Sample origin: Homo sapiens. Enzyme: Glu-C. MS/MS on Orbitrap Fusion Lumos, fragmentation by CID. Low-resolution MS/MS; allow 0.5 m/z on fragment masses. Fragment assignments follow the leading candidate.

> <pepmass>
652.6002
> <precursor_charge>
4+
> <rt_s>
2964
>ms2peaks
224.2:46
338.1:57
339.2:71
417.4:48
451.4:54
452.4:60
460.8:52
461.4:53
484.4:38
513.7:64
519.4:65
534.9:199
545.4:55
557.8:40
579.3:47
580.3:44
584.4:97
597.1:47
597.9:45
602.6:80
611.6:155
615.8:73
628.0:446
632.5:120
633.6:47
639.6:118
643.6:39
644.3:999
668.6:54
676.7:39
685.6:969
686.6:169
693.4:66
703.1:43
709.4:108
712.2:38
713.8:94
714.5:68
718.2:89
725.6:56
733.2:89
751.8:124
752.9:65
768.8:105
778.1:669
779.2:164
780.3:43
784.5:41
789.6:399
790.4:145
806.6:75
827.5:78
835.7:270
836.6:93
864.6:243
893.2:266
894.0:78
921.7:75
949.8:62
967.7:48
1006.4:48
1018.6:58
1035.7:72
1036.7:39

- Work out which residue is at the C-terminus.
  Glutamate, written E.

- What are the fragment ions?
  b2-H2O = 224.2; b3-NH3 = 339.2; y3 = 417.4; y9 2+ = 534.9; y4 = 545.4; y10 2+ = 584.4; y11 2+ = 628.0; y5 = 632.5; y5 isotope = 633.6; y12 2+ = 685.6; b6-NH3 = 693.4; y18 3+ = 713.8; y19 3+ = 751.8; b20 3+ = 768.8; y13 2+ = 778.1; y20 3+ = 789.6; b7-NH3 = 806.6; y14 2+ = 835.7; b15 2+ = 864.6; y15 2+ = 893.2; y8 = 967.7

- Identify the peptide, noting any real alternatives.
  QLNLKLLDNWDSVTSTFSKLRE
Estimated probability: 99%

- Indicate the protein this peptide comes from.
  Apolipoprotein A-I (APOA1, P02647), residues 65 to 86.

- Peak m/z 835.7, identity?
  The annotation at m/z 835.7 is y14 2+, which stands for the last 14 residues (NWDSVTSTFSKLRE), charge 2+.

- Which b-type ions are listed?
  b15 and b20.